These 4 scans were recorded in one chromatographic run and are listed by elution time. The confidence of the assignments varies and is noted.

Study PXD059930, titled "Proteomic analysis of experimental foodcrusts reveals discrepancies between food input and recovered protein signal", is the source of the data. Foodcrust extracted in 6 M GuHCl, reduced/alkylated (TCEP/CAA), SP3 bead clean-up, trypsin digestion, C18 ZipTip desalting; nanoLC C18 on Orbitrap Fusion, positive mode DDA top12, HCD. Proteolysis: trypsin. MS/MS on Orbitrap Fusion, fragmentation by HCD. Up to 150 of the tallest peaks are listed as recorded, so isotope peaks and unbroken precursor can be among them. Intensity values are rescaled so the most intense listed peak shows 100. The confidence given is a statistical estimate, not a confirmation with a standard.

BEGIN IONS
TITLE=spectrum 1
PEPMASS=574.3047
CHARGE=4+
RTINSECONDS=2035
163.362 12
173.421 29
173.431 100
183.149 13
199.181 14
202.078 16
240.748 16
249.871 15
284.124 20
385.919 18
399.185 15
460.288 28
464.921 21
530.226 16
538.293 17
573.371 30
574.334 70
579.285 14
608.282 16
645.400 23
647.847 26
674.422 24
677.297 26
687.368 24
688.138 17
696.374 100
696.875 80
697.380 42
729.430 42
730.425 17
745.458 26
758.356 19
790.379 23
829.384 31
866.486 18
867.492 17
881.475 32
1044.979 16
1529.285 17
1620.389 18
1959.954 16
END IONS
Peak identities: 284.124 (internal-PAD), 530.226 (b5+), 647.847 (y11++), 677.297 (b6+), 687.368 (y12-H2O++), 696.374 (y12++), 696.875 (y12++ M+1), 697.380 (y12++ M+2), 729.430 (y6+), 790.379 (b7+), 866.486 (y7+), 867.492 (y7+ M+1)
Proposed peptide: M[Oxidation]VPADFLIPAQTQHPIRESK
Match confidence: probable
Modified residues: oxidation on M1 | Mass error: +0.4 ppm | Bond coverage: 7 of 19 | Precursor neutral mass: 2293.190 Da

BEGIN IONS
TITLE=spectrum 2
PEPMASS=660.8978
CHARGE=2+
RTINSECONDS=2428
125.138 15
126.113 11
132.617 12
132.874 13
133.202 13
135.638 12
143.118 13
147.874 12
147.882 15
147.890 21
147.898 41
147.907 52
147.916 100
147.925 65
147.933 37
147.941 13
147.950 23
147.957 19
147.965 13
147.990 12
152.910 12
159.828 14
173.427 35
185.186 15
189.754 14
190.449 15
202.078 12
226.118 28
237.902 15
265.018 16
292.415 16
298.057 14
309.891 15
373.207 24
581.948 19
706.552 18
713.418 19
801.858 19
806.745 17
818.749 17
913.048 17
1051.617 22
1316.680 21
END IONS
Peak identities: 143.118 (a2+), 373.207 (y3+), 713.418 (y7+), 1051.617 (y10+)
Proposed peptide: GLVPQLIGVAPEK
Match confidence: probable
Modified residues: none | Mass error: -0.2 ppm | Bond coverage: 3 of 12 | Precursor neutral mass: 1319.781 Da

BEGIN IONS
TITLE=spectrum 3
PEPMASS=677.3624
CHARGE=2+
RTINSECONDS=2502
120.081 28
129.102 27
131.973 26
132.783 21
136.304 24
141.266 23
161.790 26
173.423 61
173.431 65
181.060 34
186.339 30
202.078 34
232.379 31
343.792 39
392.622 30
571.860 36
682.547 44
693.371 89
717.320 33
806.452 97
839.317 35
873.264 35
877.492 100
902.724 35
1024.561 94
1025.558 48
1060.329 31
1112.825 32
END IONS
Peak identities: 120.081 (imm. F), 693.371 (y5+), 806.452 (y6+), 877.492 (y7+), 1024.561 (y8+), 1025.558 (y8+ M+1)
Proposed peptide: ESIFAIQYNIR
Match confidence: probable
Modified residues: none | Mass error: +1.0 ppm | Bond coverage: 4 of 10 | Precursor neutral mass: 1352.710 Da

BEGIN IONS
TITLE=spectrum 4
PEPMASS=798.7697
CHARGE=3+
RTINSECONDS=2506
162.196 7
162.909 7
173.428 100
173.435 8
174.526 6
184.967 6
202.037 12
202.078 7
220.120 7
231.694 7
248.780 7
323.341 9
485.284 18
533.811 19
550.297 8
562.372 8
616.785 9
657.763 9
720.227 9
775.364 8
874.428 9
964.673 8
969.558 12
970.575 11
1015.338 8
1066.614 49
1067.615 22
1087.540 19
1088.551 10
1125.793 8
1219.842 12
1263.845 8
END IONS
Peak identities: 485.284 (y9++), 533.811 (y10++), 550.297 (b7+), 969.558 (y9+), 1066.614 (y10+), 1067.615 (y10+ M+1), 1087.540 (b12+), 1088.551 (b12+ M+1)
Proposed peptide: AAAPAPAPEPDVVAAPPPLDLSTVK
Match confidence: uncertain
Precursor neutral mass: 2393.287 Da